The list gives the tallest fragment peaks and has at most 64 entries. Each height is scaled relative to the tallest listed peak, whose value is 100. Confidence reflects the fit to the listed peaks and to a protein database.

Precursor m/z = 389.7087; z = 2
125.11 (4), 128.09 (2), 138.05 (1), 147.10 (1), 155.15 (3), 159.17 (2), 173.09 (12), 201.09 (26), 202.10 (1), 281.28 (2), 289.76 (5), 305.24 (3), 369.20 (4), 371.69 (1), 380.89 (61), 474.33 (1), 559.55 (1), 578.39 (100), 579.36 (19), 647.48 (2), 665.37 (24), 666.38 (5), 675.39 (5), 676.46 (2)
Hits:
1. LSWSSAK (confidence 95%)
Modifications: none
Mass error: +1.0 ppm
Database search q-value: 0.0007
Residues the ladder does not order: W3-S4, S5-K7
Peak annotations: {"immonium W": 159.17, "a2": 173.09, "b2": 201.09, "y5^2": 289.76, "y3": 305.24, "b3-18": 369.20, "prec-18^2": 380.89, "y5": 578.39, "y5 M+1": 579.36, "y6-18": 647.48, "y6": 665.37, "y6 M+1": 666.38}

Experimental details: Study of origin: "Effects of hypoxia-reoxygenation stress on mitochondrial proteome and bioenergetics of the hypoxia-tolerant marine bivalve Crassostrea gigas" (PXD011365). Species sampled: Magallana gigas. Recorded for this sample: material: gill mitochondria. Digest: trypsin. Tandem mass spectra were obtained by CID. Low-resolution MS/MS; allow 0.5 m/z on fragment masses.